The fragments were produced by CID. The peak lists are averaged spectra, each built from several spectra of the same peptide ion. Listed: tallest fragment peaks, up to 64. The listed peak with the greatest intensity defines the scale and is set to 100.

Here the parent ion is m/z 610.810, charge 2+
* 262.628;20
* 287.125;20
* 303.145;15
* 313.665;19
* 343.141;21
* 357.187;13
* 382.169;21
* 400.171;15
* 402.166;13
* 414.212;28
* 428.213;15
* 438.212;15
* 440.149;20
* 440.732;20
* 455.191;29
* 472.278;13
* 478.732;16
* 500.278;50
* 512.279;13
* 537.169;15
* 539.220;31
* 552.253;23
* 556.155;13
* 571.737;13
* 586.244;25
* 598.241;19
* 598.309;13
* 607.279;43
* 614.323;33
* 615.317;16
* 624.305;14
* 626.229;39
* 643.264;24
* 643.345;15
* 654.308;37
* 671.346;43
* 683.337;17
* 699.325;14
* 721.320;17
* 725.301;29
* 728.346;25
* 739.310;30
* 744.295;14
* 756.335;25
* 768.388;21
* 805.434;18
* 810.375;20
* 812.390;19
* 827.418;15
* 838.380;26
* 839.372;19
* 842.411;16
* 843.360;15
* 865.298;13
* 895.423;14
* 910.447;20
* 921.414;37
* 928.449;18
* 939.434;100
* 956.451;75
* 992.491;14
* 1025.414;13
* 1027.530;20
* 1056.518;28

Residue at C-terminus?
Phenylalanine (F)

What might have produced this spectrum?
{"TVIWNGPMGVF": 0.99}

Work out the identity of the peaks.
y6 607.279, y7 721.320, b4 500.278, b5 614.323, b6 671.346, b7 768.388, b9 956.451, b6-NH3 654.308, b9-NH3 939.434, a4 472.278, a6 643.345, a9 928.449, int GPMG 343.141, int IWN 414.212, int WNGP 455.191, b5 13C 615.317

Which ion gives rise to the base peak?
m/z 939.434 is due to b9-NH3, that is, the first 9 residues (TVIWNGPMG), charge 1+ after loss of ammonia.

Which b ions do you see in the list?
b4, b5, b6, b7 and b9.